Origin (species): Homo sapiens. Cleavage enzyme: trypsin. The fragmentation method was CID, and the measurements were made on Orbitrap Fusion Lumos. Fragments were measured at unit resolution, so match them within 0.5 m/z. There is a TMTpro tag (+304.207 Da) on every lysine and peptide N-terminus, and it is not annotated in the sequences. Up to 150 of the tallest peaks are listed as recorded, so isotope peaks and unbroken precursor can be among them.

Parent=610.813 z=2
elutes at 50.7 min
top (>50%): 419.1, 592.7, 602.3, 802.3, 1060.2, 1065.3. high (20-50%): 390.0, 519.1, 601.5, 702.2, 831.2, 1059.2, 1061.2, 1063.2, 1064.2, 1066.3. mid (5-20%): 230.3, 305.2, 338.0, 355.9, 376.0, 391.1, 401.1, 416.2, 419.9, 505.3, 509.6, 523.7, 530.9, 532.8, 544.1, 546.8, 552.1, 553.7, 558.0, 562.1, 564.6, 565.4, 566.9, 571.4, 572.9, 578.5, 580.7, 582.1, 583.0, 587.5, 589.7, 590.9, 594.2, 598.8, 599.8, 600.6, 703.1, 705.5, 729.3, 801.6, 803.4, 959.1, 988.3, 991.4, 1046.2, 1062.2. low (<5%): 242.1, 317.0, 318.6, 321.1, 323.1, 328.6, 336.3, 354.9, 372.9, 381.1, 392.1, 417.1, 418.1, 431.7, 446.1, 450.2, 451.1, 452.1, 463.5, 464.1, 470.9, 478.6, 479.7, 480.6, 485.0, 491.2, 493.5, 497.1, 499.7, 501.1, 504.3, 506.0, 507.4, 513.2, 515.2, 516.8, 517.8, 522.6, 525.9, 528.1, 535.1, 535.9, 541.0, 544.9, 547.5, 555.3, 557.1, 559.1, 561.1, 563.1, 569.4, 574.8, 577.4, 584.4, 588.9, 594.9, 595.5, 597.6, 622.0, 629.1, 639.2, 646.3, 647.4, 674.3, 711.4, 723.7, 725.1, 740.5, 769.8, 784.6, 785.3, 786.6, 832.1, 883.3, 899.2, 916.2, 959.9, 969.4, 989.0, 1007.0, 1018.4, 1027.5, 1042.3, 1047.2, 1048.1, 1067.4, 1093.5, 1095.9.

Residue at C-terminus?
R (arginine).

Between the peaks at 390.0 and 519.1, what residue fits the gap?
Observed 129.1, residue mass 129.0, matched to glutamate (E).

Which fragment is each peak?
390.0: y3 | 519.1: y4 | 802.3: y7 | 419.1: b1 | 702.2: b4 | 831.2: b5 | 959.1: b6 | 1046.2: b7 | 601.5: precursor-H2O^2+ | 419.9: b1 M+1 | 703.1: b4 M+1 | 803.4: y7 M+1 | 832.1: b5 M+1 | 1047.2: b7 M+1

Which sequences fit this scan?
NPGEEQSR
Estimated probability: 98%

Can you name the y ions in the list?
y3, y4 and y7.

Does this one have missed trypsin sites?
There are none.

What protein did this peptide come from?
Corepressor interacting with RBPJ 1 (CIR1, Q86X95), residues 410 to 417.

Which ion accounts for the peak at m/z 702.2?
m/z 702.2 is due to b4, that is, the first 4 residues (NPGE), charge 1+.